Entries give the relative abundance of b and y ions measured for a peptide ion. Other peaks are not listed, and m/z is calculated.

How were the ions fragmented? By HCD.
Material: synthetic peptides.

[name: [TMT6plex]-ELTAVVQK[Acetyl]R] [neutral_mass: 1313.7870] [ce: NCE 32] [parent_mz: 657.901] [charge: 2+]
mass/charge|Height|assignment
175.119|89|y1
345.224|8|y2
359.213|100|b1
472.297|36|b2
572.352|15|y4
573.345|41|b3
644.382|55|b4
671.420|11|y5
742.457|18|y6
743.450|88|b5
842.518|27|b6
843.505|78|y7
956.589|16|y8
970.577|11|b7

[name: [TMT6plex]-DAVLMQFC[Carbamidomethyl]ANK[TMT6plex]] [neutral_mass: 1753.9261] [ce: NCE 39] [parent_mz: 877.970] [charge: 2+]
mass/charge|Height|assignment
345.197|63|b1
376.276|34|y1
416.234|94|b2
490.319|27|y2
515.303|100|b3
561.356|22|y3
628.387|72|b4
721.386|26|y4
759.427|31|b5
868.455|22|y5
887.486|23|b6
996.513|11|y6
1034.554|6|b7
1127.554|12|y7
1194.585|3|b8
1240.638|8|y8
1265.622|1|b9
1339.706|2|y9
1379.665|1|b10
1410.744|2|y10

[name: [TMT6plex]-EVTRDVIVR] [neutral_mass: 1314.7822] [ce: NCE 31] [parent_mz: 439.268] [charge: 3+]
mass/charge|Height|assignment
175.119|100|y1
274.187|29|y2
358.219|19|b4²⁺
359.213|46|b1
379.238|3|y6²⁺
387.271|59|y3
415.732|79|b5²⁺
429.761|5|y7²⁺
458.281|59|b2
465.266|56|b6²⁺
479.296|27|y8²⁺
486.340|60|y4
521.808|75|b7²⁺
559.329|31|b3
571.343|36|b8²⁺
601.367|65|y5
929.525|2|b6
1042.609|4|b7

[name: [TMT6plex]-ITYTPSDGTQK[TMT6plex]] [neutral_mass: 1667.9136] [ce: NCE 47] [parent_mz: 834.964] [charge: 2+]
mass/charge|Height|assignment
343.254|100|b1
376.276|42|y1
444.302|81|b2
504.334|14|y2
605.382|5|y3
607.365|26|b3
662.403|24|y4
708.413|8|b4
777.430|4|y5
864.462|3|y6
961.515|9|y7
1007.525|2|b7

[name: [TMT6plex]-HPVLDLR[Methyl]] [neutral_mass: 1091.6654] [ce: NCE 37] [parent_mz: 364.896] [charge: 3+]
mass/charge|Height|assignment
184.118|9|b1²⁺
189.135|29|y1
232.645|3|b2²⁺
302.219|63|y2
367.229|100|b1
417.246|16|y3
464.282|2|b2
530.330|32|y4
563.350|2|b3
629.398|14|y5
726.451|2|y6

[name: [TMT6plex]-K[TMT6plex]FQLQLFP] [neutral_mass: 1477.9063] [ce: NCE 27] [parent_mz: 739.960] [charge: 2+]
mass/charge|Height|assignment
116.071|2|y1
263.139|5|y2
488.323|2|b4²⁺
552.352|16|b5²⁺
608.895|55|b6²⁺
682.429|100|b7²⁺
1103.698|1|b5
1216.782|2|b6

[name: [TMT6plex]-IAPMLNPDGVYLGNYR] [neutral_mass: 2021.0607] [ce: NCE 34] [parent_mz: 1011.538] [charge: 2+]
mass/charge|Height|assignment
175.119|10|y1
338.182|3|y2
343.254|78|b1
414.291|100|b2
509.247|8|y4
511.344|4|b3
622.331|4|y5
642.385|17|b4
755.469|18|b5
785.394|8|y6
804.896|4|y14²⁺
840.414|6|y15²⁺
869.512|26|b6
941.484|82|y8
966.564|2|b7
1081.591|27|b8
1153.564|28|y10
1237.681|5|b10
1267.607|13|y11
1380.691|7|y12
1608.784|33|y14
1679.821|18|y15

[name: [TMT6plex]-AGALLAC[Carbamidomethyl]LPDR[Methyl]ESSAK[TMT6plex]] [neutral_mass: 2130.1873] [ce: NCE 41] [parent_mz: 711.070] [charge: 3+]
mass/charge|Height|assignment
301.207|38|b1
358.229|31|b2
376.276|37|y1
429.266|76|b3
447.313|24|y2
460.772|67|y6²⁺
534.345|18|y3
542.350|100|b4
566.812|8|y8²⁺
621.377|36|y4
623.354|6|y9²⁺
655.434|64|b5
703.369|3|y10²⁺
726.471|53|b6
738.888|9|y11²⁺
750.419|24|y5
755.916|2|b12²⁺
842.948|2|b14²⁺
851.972|9|y13²⁺
878.467|3|b15²⁺
886.502|34|b7
887.490|22|y14²⁺
916.001|13|y15²⁺
920.536|6|y6
999.586|12|b8
1132.616|7|y8
1211.666|5|b10
1476.768|6|y11
1589.852|2|y12